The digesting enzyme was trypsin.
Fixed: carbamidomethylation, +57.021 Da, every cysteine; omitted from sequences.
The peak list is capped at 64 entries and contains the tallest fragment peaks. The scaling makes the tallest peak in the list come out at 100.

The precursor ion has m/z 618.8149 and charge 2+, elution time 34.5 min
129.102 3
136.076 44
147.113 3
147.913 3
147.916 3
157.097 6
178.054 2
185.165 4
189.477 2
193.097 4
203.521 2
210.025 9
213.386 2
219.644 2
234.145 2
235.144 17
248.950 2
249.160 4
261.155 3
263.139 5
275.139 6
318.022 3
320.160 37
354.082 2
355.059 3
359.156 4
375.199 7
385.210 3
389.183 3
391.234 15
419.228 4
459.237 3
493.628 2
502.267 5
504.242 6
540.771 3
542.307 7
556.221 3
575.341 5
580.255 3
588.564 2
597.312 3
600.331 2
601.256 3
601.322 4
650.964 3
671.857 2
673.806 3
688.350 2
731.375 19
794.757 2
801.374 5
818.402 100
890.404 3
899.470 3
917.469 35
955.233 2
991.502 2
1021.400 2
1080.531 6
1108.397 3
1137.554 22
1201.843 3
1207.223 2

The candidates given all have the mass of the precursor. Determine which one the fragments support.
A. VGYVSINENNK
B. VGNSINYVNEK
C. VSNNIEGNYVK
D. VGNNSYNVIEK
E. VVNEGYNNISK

Answer A: VGYVSINENNK.

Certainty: 99%
Annotation: {"y7": 818.40, "Imm-Y": 136.08, "b3": 320.16, "y8": 917.47, "y10": 1137.55, "y6": 731.38, "YV-CO internal": 235.14, "a4": 391.23, "y3": 375.20, "y9": 1080.53, "b2": 157.10, "y4": 504.24, "YV internal": 263.14, "y7-NH3": 801.37, "b4": 419.23, "a2": 129.10, "y2": 261.16, "y5-NH3": 601.26, "y9++": 540.77, "y1": 147.11, "y8++": 459.24}